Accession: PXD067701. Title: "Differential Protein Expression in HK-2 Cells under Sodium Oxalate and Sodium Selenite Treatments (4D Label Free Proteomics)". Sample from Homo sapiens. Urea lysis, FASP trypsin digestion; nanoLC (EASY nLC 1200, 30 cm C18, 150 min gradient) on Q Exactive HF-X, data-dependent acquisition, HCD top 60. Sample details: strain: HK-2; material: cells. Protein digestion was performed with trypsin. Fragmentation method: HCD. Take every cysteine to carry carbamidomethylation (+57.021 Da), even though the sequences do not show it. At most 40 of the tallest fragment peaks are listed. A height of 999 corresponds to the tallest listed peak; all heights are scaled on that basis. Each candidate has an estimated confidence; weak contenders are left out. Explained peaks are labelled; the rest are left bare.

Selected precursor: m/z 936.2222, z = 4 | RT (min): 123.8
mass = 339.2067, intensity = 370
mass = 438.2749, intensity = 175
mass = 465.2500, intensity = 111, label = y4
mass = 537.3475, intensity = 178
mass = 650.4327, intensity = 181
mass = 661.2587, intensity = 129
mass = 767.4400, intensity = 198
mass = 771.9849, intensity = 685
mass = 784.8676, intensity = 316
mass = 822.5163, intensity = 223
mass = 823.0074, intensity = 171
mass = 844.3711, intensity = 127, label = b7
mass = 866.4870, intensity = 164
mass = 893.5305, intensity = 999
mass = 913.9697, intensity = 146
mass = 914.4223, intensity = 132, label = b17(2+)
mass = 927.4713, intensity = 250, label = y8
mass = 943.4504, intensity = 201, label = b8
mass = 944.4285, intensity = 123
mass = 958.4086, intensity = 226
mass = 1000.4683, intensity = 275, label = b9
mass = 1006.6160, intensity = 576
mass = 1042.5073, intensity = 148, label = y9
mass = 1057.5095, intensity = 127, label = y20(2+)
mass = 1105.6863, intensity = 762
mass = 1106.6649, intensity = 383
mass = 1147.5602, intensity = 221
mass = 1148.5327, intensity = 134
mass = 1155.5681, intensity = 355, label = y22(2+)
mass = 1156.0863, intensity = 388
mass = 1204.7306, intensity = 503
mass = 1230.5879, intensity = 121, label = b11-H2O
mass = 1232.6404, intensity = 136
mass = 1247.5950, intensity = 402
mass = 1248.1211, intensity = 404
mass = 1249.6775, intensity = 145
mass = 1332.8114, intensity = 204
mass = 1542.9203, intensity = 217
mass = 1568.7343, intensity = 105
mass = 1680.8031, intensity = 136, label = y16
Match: TPTHEMFVGFTPSPVAQPHPSAGLNVDFESVFGNK (high, 90%)
PTMs: none; Molecular formula: C170H249N43O51S; Calculated monoisotopic mass: 3740.7933 Da; Precursor error: +17.7 ppm; Share of listed intensity explained: 18%; Bond coverage: 10 of 34; Taxon: Homo sapiens; Precursor neutral mass: 3740.860 Da
Looks chimeric with: DITPLQVVLPNTALHLK, charge 2, m/z 936.57; its peaks: 767.4400 = b7 | 893.5305 = y8 | 1006.6160 = y9 | 1105.6863 = y10 | 1332.8114 = y12